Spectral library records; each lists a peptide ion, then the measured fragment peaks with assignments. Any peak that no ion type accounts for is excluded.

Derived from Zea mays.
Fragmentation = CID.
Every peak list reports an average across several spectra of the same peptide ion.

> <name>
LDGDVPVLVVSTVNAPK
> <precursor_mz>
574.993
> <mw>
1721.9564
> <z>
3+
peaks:
mz: 288.077, int: 97 int. DGD
mz: 310.208, int: 88 int. PVL
mz: 387.145, int: 148 int. DGDV
mz: 401.158, int: 98 b4
mz: 429.240, int: 116 y4
mz: 472.233, int: 160 a5
mz: 500.226, int: 270 b5
mz: 528.305, int: 161 y5
mz: 579.270, int: 73 b6-H2O
mz: 597.281, int: 232 b6
mz: 629.352, int: 265 y6
mz: 668.354, int: 118 a7
mz: 696.346, int: 531 b7
mz: 716.383, int: 1000 y7
mz: 809.429, int: 395 b8
mz: 815.450, int: 794 y8
mz: 908.495, int: 116 b9
mz: 914.518, int: 334 y9
mz: 1027.599, int: 139 y10
Reliability: 0.99

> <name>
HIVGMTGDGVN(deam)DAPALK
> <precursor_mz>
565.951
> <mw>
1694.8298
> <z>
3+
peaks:
mz: 251.146, int: 102 b2
mz: 260.194, int: 67 y2
mz: 350.213, int: 55 b3
mz: 407.233, int: 142 b4
mz: 428.280, int: 382 y4
mz: 499.314, int: 229 y5
mz: 510.281, int: 83 a5
mz: 538.272, int: 323 b5
mz: 614.341, int: 184 y6
mz: 621.313, int: 60 b6-H2O
mz: 639.319, int: 152 b6
mz: 696.340, int: 124 b7
mz: 711.354, int: 91 y7-H2O
mz: 712.339, int: 67 y7-NH3
mz: 729.370, int: 1000 y7
mz: 811.359, int: 84 b8
mz: 828.439, int: 82 y8
mz: 840.388, int: 104 a9
mz: 850.372, int: 56 b9-H2O
mz: 868.382, int: 489 b9
mz: 949.443, int: 96 b10-H2O
mz: 967.451, int: 164 b10
Reliability: 0.99

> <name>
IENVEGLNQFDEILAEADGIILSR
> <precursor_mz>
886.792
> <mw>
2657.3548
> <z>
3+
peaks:
mz: 262.144, int: 173 y2
mz: 357.170, int: 165 b3
mz: 358.158, int: 99 int. DEI
mz: 375.228, int: 372 y3
mz: 428.247, int: 89 a4
mz: 456.236, int: 201 b4
mz: 488.312, int: 416 y4
mz: 505.200, int: 160 int. NQFD
mz: 568.257, int: 52 b5-NH3
mz: 579.317, int: 122 y11^2
mz: 585.279, int: 458 b5
mz: 601.390, int: 145 y5
mz: 602.401, int: 95 y5 isotope
mz: 624.294, int: 47 b6-H2O
mz: 642.297, int: 174 b6
mz: 658.414, int: 663 y6
mz: 727.393, int: 95 a7
mz: 738.361, int: 275 b7-NH3
mz: 755.384, int: 577 b7
mz: 773.441, int: 924 y7
mz: 826.471, int: 43 y8-H2O
mz: 844.476, int: 978 y8
mz: 852.397, int: 84 b8-NH3
mz: 869.424, int: 167 b8
mz: 955.495, int: 115 y9-H2O
mz: 973.519, int: 1000 y9
mz: 980.457, int: 133 b9-NH3
mz: 997.483, int: 215 b9
mz: 1026.544, int: 89 y10-H2O
mz: 1027.554, int: 98 y10-H2O isotope
mz: 1044.554, int: 990 y10
mz: 1102.051, int: 57 y20^2
mz: 1144.552, int: 170 b10
mz: 1157.642, int: 330 y11
mz: 1259.567, int: 114 b11
mz: 1371.587, int: 74 b12-NH3
mz: 1388.620, int: 269 b12
mz: 1501.704, int: 99 b13
mz: 1502.696, int: 179 b13 isotope
Reliability: 0.99

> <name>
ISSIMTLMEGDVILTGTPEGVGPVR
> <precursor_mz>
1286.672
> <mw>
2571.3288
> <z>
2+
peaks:
mz: 428.255, int: 269 y4
mz: 584.345, int: 106 y6
mz: 615.309, int: 111 b6-H2O
mz: 633.321, int: 100 b6
mz: 728.389, int: 166 b7-H2O
mz: 746.401, int: 176 b7
mz: 810.434, int: 1000 y8
mz: 877.440, int: 145 b8
mz: 911.485, int: 161 y9
mz: 968.499, int: 536 y10
mz: 1006.480, int: 180 b9
mz: 1069.547, int: 399 y11
mz: 1178.527, int: 96 b11
mz: 1182.635, int: 271 y12
mz: 1259.595, int: 67 b12-H2O
mz: 1277.606, int: 151 b12
mz: 1278.146, int: 134 p-NH3^2
mz: 1278.631, int: 190 p-NH3^2 isotope
mz: 1295.718, int: 119 y13
mz: 1390.675, int: 89 b13
mz: 1503.766, int: 72 b14
Reliability: 0.99

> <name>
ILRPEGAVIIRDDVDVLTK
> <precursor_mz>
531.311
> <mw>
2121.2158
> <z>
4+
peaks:
mz: 248.159, int: 343 y2
mz: 575.336, int: 273 y5
mz: 634.853, int: 192 y11-H2O^2
mz: 643.860, int: 304 y11^2
mz: 649.351, int: 127 b6-NH3
mz: 666.382, int: 273 b6
mz: 670.375, int: 1000 y18^3
mz: 684.394, int: 134 y12-H2O^2
mz: 709.422, int: 174 a7
mz: 737.420, int: 589 b7
mz: 757.415, int: 123 y14^2
mz: 881.482, int: 284 b16^2
mz: 881.996, int: 229 b16^2 isotope
mz: 904.463, int: 122 y8
Reliability: 0.99